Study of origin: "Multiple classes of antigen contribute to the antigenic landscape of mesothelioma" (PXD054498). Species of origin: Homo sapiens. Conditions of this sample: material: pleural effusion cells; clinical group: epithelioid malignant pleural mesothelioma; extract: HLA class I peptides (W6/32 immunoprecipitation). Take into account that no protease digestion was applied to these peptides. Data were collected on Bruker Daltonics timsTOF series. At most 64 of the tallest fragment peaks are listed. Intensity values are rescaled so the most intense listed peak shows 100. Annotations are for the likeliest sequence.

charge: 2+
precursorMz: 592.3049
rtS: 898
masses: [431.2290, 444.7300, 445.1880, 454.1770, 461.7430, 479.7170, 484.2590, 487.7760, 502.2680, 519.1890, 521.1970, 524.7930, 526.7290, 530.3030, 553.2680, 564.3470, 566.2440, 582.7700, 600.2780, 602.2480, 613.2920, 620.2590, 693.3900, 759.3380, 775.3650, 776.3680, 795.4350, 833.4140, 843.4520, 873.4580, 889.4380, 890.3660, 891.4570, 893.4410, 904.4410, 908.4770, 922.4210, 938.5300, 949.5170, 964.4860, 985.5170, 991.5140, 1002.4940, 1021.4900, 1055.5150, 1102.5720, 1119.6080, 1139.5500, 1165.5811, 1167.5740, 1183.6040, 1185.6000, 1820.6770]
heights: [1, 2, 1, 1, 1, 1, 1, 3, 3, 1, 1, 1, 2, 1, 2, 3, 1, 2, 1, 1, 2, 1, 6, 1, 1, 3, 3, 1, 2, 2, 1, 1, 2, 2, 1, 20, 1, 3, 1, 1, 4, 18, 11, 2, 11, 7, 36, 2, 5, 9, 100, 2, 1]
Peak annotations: y4 (564.3470) | y5 (693.3900) | b6-NH3 (759.3380) | b6 (776.3680) | y7-NH3 (891.4570) | y7 (908.4770) | b8-CH4SO (938.5300) | b8-NH3 (985.5170) | y8-CH4SO (991.5140) | y8 (1055.5150) | prec (1183.6040)
Candidate sequences: {"KM(+15.99)NTERILY": 0.99}
Formula: C51H86N14O16S
Calculated monoisotopic mass: 1182.6067 Da
Mass error: -9.7 ppm
Matched intensity: 58%
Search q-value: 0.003
From protein: Abnormal spindle-like microcephaly-associated protein (ASPM, Q8IZT6)
Residues: 3411-3419
Residues whose order the peaks leave open: N3-T4, I7-Y9